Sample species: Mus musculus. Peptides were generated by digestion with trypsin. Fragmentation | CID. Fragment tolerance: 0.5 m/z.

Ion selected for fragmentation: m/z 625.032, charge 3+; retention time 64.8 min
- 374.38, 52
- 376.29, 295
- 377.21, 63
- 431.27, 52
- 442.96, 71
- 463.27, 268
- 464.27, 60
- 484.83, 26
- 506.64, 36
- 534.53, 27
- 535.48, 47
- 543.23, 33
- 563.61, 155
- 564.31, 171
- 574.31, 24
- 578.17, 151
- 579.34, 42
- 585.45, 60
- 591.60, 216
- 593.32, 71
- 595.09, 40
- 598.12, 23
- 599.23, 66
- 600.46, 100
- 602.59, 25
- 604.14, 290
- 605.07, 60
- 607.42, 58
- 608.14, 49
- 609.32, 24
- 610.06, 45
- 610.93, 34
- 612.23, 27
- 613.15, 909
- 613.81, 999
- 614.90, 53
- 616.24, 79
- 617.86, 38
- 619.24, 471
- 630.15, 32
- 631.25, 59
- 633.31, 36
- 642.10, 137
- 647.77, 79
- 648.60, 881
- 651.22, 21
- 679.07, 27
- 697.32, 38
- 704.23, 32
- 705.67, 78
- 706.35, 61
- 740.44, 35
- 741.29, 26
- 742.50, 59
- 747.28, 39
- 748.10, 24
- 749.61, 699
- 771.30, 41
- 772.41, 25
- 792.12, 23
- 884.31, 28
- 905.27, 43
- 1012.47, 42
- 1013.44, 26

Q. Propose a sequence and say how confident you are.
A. [TMT6plex]-ALEVELQNVGQSK[TMT6plex]
Posterior probability: 99%

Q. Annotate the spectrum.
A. {"376.29": "y1", "377.21": "y1 M+1", "463.27": "y2", "464.27": "y2 M+1", "564.31": "b8 2+", "591.60": "y3", "613.81": "b9 2+", "619.24": "p-H2O 3+", "642.10": "b10 2+", "648.60": "y4", "749.61": "b12 2+", "1012.47": "b7", "1013.44": "b7 M+1"}

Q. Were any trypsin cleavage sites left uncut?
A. No missed sites.

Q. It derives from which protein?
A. Golgin subfamily A member 3 (Golga3, P55937), residues 1042 to 1054.